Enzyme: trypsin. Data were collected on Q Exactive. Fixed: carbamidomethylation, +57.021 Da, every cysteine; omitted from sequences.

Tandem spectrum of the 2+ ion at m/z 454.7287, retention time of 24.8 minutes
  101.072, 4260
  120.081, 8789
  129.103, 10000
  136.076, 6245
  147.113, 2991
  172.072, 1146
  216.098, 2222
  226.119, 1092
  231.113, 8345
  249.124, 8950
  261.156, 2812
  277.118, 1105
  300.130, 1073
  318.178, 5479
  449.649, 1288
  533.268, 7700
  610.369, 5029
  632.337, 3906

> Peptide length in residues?
8 amino acid residues.

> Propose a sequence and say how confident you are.
EFVSQGNK (confidence 99%)

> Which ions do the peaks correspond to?
y1-H2O 129.103; a2 249.124; immonium F 120.081; y5 533.268; y3 318.178; immonium Q 101.072; y6 632.337; y1 147.113; y2 261.156; internal SQ 216.098; internal GN 172.072; b2 277.118; internal QGN 300.130

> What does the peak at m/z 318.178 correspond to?
The ion y3 accounts for m/z 318.178: the last 3 residues (GNK), charge 1+.

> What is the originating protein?
Complement C1r subcomponent (C1R, F6Z5L1), residues 105 to 112.